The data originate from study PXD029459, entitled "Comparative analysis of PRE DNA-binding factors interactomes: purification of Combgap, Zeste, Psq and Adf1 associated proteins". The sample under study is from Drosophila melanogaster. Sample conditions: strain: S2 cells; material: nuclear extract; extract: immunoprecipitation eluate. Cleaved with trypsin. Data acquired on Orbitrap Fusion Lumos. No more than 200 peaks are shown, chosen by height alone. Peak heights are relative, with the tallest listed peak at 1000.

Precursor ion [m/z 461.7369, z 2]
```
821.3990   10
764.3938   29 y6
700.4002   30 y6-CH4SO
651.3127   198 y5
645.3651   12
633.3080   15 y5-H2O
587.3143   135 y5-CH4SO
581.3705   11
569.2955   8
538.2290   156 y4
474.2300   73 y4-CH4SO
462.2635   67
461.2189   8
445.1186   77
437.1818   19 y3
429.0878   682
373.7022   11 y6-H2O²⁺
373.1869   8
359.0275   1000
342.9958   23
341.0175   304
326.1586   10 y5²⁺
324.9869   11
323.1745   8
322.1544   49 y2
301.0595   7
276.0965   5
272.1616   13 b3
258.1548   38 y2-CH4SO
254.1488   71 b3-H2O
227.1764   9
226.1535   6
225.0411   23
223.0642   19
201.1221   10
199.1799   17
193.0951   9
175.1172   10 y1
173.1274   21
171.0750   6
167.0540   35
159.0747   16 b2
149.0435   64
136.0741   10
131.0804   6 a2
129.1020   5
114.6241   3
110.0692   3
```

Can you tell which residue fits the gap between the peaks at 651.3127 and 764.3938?
A difference of 113.0811 is observed; it matches leucine or isoleucine (L/I), residue mass 113.0841.

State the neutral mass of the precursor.
Take the m/z, subtract 1.00728, multiply what remains by 2, and you get 921.459 Da.

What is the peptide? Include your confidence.
ASILTDM(ox)R - firm, 99%

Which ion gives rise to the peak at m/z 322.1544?
Peak m/z 322.1544 -> y2: the last 2 residues (MR), charge 1+.

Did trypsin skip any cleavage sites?
None.

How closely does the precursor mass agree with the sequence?
Calculated m/z: 461.7368; error: +0.3 ppm.

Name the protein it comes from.
CIN85 and CD2AP related, isoform J (cindr, A0A0B4KI34), residues 647 to 654.